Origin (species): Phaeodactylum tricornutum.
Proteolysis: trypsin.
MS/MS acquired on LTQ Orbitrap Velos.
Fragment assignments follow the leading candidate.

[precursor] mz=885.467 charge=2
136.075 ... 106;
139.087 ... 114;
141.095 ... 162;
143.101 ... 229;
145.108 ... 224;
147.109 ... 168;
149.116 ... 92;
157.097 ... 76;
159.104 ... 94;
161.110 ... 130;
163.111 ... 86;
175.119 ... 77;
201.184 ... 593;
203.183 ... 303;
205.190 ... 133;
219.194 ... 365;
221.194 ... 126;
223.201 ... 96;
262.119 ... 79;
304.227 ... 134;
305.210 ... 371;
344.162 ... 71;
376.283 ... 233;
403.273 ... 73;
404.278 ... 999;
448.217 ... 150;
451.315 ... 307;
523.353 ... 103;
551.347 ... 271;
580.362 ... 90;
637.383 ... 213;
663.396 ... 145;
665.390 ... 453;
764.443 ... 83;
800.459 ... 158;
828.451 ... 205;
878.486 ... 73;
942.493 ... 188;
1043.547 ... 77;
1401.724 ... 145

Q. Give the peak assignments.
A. 451.315 [y1]; 580.362 [y2]; 404.278 [b1]; 551.347 [b2]; 665.390 [b3]; 828.451 [b4]; 942.493 [b5]; 1043.547 [b6]; 663.396 [y3-CH4SO]; 764.443 [y4-CH4SO]; 878.486 [y5-CH4SO]; 376.283 [a1]; 523.353 [a2]; 800.459 [a4]; 136.075 [immonium Y]; 305.210 [cleaved tag]

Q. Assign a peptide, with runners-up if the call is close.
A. (itraq8)-VFNYNTM(ox)EK(itraq8) [99%]

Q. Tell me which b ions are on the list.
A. b1, b2, b3, b4, b5 and b6.

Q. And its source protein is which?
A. Beta'-coat protein (PTTT1_LOCUS12462, A0A8J9X1M2), residues 82 to 90.

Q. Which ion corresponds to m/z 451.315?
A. m/z 451.315 is identified as y1, representing the last residue (K), charge 1+.